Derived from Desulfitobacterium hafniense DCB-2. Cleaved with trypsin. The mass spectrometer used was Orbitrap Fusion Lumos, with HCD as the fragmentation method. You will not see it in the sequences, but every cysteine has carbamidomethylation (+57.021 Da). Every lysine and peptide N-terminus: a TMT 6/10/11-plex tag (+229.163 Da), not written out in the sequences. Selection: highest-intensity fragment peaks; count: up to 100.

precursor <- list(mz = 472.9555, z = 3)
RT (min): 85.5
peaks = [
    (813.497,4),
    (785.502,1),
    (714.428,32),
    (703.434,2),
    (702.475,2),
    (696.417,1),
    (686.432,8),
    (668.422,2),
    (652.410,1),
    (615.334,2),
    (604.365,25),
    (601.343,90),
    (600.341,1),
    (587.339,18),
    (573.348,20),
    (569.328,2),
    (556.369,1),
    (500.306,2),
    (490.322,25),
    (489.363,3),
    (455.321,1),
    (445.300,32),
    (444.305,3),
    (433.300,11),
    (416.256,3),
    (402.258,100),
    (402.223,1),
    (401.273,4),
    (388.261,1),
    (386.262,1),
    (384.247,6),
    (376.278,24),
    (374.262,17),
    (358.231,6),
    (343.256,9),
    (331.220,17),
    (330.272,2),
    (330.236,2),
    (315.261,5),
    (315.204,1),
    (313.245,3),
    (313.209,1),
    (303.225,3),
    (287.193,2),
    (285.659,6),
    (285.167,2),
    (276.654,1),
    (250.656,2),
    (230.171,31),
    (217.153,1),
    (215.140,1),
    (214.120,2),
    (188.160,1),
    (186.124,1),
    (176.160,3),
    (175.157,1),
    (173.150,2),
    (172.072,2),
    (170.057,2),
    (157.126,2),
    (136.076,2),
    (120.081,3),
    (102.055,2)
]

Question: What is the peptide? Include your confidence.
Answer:
1. IEEIVNGGK - 99%

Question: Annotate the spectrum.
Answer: E immonium = 102.055, internal-NG = 172.072, internal-VN-28 = 186.124, internal-VN = 214.120, y2(2+) = 217.153, intact tag = 230.171, a1 = 315.261, b1 = 343.256, y1 = 376.278, y2 = 433.300, a2 = 444.305, y3 = 490.322, a3 = 573.348, y4-17 = 587.339, b3 = 601.343, y4 = 604.365, a4 = 686.432, b4-18 = 696.417, y5 = 703.434, b4 = 714.428, a5 = 785.502, b5 = 813.497

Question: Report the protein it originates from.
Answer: Citrate synthase (Dhaf_0903, B8FY79), residues 426 to 434.

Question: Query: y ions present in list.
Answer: y1, y2, y3, y4 and y5.